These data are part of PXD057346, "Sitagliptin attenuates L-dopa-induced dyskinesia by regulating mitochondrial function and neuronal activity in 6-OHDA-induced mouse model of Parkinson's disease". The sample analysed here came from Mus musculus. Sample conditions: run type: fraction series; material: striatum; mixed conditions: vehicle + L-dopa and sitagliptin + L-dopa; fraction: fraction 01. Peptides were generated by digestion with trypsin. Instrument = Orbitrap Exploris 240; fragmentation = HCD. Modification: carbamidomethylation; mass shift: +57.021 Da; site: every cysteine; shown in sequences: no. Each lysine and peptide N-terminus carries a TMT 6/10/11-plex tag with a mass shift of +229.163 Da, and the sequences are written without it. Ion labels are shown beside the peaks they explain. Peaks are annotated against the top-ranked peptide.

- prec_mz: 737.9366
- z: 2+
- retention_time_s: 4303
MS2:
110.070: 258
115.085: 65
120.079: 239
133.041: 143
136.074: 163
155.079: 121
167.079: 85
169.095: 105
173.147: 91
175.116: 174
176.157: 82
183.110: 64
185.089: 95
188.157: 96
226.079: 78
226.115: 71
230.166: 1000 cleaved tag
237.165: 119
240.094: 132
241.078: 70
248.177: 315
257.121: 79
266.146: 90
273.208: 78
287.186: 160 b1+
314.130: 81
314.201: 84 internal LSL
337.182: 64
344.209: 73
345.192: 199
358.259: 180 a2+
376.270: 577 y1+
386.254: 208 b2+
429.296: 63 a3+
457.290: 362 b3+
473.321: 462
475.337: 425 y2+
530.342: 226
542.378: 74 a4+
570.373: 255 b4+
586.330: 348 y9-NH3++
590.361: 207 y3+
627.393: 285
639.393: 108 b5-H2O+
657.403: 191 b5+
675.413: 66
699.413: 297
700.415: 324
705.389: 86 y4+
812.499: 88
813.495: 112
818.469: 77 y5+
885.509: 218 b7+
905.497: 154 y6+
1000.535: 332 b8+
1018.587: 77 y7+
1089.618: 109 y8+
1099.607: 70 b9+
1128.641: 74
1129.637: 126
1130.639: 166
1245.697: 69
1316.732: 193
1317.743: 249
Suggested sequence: GVALSLDDVK
Chance of being right: 0.99
Error: -15.0 ppm
Matched intensity: 47%
Bond coverage: 9 of 9
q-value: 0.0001
Source protein: Acid-sensing ion channel 1 (Asic1, Q6NXK8)
Location: 481-490
Measured neutral mass: 1473.859 Da